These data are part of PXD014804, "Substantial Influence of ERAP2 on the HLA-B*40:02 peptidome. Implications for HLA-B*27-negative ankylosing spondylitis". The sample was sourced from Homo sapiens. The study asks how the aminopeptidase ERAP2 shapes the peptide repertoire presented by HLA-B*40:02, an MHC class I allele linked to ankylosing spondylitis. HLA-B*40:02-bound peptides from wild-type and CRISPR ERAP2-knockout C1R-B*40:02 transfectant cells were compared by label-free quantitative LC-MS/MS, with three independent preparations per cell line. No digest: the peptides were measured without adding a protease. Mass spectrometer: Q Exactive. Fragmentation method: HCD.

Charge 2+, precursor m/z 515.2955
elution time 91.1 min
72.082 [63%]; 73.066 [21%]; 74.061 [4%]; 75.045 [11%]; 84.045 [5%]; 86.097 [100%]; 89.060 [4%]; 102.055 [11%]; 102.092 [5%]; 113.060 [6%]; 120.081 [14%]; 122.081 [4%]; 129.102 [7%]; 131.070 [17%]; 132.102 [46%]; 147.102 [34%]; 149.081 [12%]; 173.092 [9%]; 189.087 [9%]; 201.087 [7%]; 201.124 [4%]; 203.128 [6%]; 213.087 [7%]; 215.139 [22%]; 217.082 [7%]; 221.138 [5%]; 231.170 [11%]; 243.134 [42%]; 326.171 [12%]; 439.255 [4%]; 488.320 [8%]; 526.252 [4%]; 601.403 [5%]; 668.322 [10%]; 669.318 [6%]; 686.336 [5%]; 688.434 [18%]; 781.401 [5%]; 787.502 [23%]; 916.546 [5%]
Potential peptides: {"IENVETLVL": "very strong"}
Formula: C46H80N10O16; Calculated mass: 1028.5754 Da; Intensity explained: 55%; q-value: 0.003; Protein match: Kinesin-like protein KIF20A (KIF20A, O95235); Residues: 90-98; Precursor neutral mass: 1028.576 Da; Residues the ladder does not order: I1-E2, N3-T6
Assignments: L/I immonium 86.097; V immonium 72.082; y1 132.102; b2 243.134; a2 215.139; y2 231.170; E immonium 102.055; b6-H2O 668.322; b6-NH3 669.318; b6 686.336; E-H2O immonium 84.045; b7-H2O 781.401; T immonium 74.061
Looks chimeric with: IEVSILSRL (2+), giving y4 488.320; y5 601.403; y6 688.434; y7 787.502; y8 916.546